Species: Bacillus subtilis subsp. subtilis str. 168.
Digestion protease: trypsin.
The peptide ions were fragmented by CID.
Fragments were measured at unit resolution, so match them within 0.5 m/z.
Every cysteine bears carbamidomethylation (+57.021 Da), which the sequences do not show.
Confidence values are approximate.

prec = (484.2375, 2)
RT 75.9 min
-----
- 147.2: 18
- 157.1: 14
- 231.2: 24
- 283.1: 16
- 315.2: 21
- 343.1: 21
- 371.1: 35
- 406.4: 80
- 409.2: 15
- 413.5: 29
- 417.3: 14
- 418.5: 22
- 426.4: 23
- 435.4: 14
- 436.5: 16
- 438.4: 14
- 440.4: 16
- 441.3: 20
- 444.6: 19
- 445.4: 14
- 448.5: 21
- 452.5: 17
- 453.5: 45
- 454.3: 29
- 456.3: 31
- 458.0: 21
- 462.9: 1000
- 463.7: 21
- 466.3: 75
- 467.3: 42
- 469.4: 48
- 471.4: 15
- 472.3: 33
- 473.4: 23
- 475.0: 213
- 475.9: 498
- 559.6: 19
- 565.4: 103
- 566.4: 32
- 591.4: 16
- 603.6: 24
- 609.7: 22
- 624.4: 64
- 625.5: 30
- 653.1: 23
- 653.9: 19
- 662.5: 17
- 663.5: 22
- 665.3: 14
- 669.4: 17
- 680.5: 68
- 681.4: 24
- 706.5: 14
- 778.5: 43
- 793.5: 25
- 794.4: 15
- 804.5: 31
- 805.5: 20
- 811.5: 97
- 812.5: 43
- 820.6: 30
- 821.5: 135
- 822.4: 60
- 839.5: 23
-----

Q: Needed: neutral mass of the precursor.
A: The m/z less the proton mass (1.00728), all multiplied by 2, is 966.460 Da.

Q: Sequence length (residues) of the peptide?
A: Peptide length = 7 residues.

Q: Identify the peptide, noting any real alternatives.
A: (carb)-IMDRFDK, probability 0.85

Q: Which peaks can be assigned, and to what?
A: precursor-H2O^2+ = 475.0; b6 = 821.5; y4 = 565.4; y6 = 811.5; y6^2+ = 406.4; y5 = 680.5; b6 13C = 822.4; y6 13C = 812.5; y4 13C = 566.4; b6-NH3 = 804.5; y5 13C = 681.4; y5-NH3 = 663.5; b6-NH3 13C = 805.5

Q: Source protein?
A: Uncharacterized protein YceH (yceH, O34833), residues 90 to 96.

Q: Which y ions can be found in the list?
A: y4, y5 and y6.

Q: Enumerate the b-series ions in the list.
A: b6.